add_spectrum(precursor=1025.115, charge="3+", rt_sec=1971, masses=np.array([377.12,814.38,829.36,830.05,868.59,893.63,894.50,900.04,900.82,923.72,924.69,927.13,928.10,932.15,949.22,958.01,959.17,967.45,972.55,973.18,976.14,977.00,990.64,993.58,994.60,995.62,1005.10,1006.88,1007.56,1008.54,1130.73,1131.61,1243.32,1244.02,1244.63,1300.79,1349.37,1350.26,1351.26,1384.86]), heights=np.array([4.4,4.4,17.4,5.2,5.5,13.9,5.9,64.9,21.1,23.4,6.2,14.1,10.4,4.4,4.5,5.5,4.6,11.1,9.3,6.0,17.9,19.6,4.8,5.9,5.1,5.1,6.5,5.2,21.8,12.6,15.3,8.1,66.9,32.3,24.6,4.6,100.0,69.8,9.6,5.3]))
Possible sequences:
- GTFAPDPGASVC[+57.0215]QPC[+57.0215]PAGTHAAATGSTGC[+57.0215]NR: probable, 90%
Chemical formula: C124H193N41O45S3 | Calculated monoisotopic mass: 3072.3236 Da | Bonds covered: 7 of 30 | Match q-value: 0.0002 | Measured neutral mass: 3072.323 Da
Assignments:
ion	m/z
b4	377.12
b9	814.38
y25+++	829.36
y18++	893.63
y27+++	900.04
y28+++	923.72
y29+++ or a11	972.55
b20++	1005.10
y22++	1130.73
y25++	1243.32
y26++	1300.79
y27++	1349.37

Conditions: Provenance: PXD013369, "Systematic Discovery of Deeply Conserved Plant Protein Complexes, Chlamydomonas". The biological material was derived from Chlamydomonas reinhardtii. Sample details: run type: fraction series; material: whole cells; fraction: 50. Proteins were digested with trypsin. Fragmentation used: CID. Low-resolution MS/MS; allow 0.5 m/z on fragment masses.